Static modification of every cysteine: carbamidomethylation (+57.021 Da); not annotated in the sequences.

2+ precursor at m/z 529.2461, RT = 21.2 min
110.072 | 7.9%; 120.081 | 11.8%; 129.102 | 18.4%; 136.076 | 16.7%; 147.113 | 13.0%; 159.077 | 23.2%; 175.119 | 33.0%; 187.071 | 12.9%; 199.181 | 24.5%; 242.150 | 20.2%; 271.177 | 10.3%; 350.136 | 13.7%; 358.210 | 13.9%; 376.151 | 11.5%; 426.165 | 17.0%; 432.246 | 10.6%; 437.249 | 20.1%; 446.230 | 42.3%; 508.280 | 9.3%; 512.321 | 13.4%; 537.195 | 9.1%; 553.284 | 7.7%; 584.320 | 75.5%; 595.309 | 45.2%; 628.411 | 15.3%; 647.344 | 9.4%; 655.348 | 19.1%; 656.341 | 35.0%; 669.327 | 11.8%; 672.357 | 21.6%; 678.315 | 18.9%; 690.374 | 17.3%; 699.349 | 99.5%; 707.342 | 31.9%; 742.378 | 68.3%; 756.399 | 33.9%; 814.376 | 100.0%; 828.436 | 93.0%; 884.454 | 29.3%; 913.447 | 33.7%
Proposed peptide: DAEFYDAVK - very strong
Modifications: none; Formula: C48H68N10O17; Calculated mass: 1056.4764 Da; Cleavages seen: 5 of 8; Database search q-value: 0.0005; Source protein: Probable methylthioribulose-1-phosphate dehydratase (PPAR00522_LOCUS7023, A0A7S0YHE9); Position in protein: 306-314; Residues whose order the peaks leave open: D1-A2, D6-V8
Fragment annotation: y_1 147.113; y_4 432.246; y_5 595.309; y_6 742.378; b_2 187.071; y_1-H2O 129.102; a_2 159.077; immonium F 120.081; immonium Y 136.076

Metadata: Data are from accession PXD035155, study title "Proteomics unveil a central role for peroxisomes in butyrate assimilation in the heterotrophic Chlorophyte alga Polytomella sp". The sample material stems from Polytomella sp. SAG 198.80. The peptides come from proteins digested with trypsin. Instrument: Q Exactive HF.